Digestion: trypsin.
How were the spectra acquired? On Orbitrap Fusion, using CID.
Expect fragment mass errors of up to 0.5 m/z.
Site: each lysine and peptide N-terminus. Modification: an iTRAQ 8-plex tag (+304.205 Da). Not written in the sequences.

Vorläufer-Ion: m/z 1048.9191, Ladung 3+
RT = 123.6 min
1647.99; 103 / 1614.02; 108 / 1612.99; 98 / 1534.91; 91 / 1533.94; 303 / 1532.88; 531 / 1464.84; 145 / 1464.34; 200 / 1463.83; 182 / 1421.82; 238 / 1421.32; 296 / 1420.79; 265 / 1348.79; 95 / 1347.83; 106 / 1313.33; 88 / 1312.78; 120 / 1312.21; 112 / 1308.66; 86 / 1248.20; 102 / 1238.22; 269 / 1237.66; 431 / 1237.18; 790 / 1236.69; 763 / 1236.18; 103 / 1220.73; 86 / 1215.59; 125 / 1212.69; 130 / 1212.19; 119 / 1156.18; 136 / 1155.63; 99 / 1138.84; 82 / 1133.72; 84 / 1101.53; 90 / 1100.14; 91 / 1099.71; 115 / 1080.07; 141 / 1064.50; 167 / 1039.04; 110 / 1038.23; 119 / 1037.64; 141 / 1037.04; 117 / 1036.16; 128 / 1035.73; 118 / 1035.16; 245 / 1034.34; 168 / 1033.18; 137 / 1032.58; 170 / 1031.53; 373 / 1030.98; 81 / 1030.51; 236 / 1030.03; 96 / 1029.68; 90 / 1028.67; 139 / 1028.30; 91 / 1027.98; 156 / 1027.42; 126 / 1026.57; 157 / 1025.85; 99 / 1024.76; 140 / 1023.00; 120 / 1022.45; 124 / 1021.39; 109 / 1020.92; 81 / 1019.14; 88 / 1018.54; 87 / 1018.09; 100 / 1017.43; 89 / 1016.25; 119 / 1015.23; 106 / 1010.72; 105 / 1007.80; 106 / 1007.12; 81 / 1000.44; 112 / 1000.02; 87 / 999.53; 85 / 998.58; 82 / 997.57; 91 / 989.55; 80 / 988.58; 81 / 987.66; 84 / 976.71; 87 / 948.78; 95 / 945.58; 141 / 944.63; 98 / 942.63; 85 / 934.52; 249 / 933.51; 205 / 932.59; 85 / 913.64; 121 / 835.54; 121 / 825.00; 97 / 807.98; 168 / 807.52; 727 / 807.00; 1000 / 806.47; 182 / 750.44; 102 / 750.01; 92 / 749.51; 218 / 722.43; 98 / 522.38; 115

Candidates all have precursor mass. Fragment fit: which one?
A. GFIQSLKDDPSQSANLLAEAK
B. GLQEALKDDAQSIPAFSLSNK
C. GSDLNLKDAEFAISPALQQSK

Candidate A. b and y ions matched to peaks: 17 for A, 8 for B and 3 for C.

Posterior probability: 99%
Interpreted peaks: b9++ at 807.00, y12 at 1532.88, y12 isotope at 1533.94, b8++ at 749.51, b6-NH3 at 933.51, y5 at 835.54, b17++ at 1212.19, y2 at 522.38, b19++ at 1312.21, b9 isotope at 1614.02, b20++ at 1347.83, y13 at 1647.99, b16++ at 1155.63, y4 at 722.43, b9 at 1612.99, y6 at 948.78, y9 at 1220.73, b6-H2O at 932.59, y8 at 1133.72